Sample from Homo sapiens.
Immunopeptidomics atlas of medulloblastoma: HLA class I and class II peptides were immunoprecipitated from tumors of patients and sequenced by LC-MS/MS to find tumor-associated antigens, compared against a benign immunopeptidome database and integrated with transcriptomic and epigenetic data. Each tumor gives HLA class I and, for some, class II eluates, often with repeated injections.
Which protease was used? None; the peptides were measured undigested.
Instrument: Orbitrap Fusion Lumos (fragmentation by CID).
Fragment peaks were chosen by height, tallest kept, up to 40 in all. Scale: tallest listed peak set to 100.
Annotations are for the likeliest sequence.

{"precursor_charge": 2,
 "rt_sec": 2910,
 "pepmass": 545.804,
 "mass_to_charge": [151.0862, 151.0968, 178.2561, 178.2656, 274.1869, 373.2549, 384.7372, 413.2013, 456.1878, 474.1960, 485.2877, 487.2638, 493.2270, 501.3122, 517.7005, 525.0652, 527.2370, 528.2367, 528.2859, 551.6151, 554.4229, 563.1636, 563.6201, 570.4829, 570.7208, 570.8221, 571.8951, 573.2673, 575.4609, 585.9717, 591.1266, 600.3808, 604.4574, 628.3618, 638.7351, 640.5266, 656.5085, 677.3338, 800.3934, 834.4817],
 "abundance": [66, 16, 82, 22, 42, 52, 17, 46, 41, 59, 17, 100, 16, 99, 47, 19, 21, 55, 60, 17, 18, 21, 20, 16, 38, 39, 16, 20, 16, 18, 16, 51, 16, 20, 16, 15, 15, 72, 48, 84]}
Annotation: 274.1869: y2, 373.2549: y3, 474.1960: b4-17, 487.2638: b8^2, 501.3122: y4, 573.2673: b5-17, 600.3808: y5, 800.3934: b7-17, 834.4817: y7
Rank 1: QQSFVQVRV, 99%
PTMs: none
Molecular formula: C48H79N15O14
Cleavages seen: 6 of 8
Species: Homo sapiens
Observed mass: 1089.593 Da